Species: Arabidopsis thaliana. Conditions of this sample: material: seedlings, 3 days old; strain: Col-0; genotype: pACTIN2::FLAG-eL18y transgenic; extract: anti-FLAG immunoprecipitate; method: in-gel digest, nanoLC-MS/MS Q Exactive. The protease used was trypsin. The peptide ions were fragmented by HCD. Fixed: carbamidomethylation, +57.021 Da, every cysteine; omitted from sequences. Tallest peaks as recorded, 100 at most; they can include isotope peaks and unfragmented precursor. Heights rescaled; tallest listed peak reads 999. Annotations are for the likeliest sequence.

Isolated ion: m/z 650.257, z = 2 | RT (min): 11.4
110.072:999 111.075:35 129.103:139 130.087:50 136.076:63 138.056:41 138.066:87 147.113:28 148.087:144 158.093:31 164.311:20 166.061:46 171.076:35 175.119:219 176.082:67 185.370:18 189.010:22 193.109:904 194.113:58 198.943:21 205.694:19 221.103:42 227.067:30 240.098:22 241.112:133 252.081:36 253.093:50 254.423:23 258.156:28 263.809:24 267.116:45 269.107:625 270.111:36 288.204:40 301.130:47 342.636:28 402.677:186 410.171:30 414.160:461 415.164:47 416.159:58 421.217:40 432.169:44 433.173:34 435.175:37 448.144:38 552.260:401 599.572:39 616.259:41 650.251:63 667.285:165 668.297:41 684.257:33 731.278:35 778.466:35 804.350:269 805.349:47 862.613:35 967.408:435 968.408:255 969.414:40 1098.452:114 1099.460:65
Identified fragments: y1+ 175.119, y4+ 616.259, b2+ 269.107, b3+ 432.169, b5+ 684.257, b5++ 342.636, y1-NH3+ 158.093, y4-CH4SO+ 552.260, y5-CH4SO+ 667.285, y6-CH4SO+ 804.350, y7-CH4SO+ 967.408, y8-CH4SO+ 1098.452, b3-H2O+ 414.160, a2+ 241.112, internal HD 253.093, internal YH 301.130, internal YHD 416.159, imm. H 110.072, imm. Y 136.076, imm. H iso1 111.075, b2+ iso1 270.111, b3-H2O+ iso1 415.164, y6-CH4SO+ iso1 805.349, y7-CH4SO+ iso1 968.408, y7-CH4SO+ iso2 969.414, y8-CH4SO+ iso1 1099.460
Top hit: HMYHDM(+15.99)YMR [moderate, 65%] / HMYHDMYM(+15.99)R [very low, 35%]
These differ only in where the modification sits.
Precursor neutral mass: 1298.499 Da